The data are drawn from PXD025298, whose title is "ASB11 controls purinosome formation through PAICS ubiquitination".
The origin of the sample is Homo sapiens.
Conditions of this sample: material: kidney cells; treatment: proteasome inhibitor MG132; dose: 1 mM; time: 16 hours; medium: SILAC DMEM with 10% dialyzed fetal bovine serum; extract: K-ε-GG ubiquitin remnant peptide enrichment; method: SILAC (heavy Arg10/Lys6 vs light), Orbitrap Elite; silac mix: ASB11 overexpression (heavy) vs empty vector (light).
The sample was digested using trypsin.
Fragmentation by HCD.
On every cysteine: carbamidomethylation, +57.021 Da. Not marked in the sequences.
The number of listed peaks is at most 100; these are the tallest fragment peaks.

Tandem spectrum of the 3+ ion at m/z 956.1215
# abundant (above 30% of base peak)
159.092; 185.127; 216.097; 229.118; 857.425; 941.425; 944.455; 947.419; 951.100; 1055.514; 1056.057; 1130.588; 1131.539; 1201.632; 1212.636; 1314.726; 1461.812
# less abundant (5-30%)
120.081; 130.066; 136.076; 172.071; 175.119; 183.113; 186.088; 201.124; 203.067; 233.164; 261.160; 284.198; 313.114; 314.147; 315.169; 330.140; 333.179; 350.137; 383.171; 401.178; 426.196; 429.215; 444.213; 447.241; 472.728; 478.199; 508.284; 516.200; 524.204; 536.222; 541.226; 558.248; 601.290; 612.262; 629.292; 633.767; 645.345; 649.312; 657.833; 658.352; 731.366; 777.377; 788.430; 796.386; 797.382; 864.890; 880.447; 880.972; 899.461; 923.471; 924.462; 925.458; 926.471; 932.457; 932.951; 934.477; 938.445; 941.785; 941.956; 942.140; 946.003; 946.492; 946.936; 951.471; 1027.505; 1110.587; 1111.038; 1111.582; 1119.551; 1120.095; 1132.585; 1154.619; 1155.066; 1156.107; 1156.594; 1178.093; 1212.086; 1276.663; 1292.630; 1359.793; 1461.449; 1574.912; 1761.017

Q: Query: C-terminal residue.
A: Arginine, symbol R.

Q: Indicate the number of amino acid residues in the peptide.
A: It has 24 residues.

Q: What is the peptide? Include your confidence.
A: LDSQNAQGYEWIFIAWSPDHSHVR[Label:13C(6)15N(4)] [near certain]

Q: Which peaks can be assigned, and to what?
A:
| m/z | ion |
|---|---|
| 120.081 | immonium F |
| 136.076 | immonium Y |
| 159.092 | immonium W |
| 185.127 | y(1) |
| 201.124 | a(2) |
| 229.118 | b(2) |
| 284.198 | y(2) |
| 314.147 | int QNA |
| 330.140 | int SQN |
| 350.137 | int GYE |
| 401.178 | int SQNA |
| 426.196 | b(4)-H2O |
| 429.215 | y(7)^2+ |
| 444.213 | b(4) |
| 447.241 | int WIF |
| 472.728 | y(8)^2+ |
| 478.199 | int QGYE |
| 508.284 | y(4) |
| 536.222 | int GYEW |
| 541.226 | b(5)-NH3 |
| 558.248 | b(5) |
| 601.290 | y(10)^2+ |
| 612.262 | b(6)-NH3 |
| 629.292 | b(6) |
| 645.345 | y(5) |
| 649.312 | y(11)-NH3^2+ |
| 657.833 | y(11)^2+ |
| 731.366 | y(12)^2+ |
| 857.425 | y(7) |
| 944.455 | y(8) |
| 1055.514 | y(17)^2+ |
| 1111.038 | y(18)-NH3^2+ |
| 1119.551 | y(18)^2+ |
| 1155.066 | y(19)^2+ |
| 1212.086 | y(20)^2+ |

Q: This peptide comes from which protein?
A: Twinfilin-1 (TWF1, Q12792), residues 73 to 96.

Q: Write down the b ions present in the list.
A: b2, b4, b5 and b6.

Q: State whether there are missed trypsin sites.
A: No site was missed.

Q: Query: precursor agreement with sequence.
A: -2.5 ppm, based on a calculated m/z of 956.1239.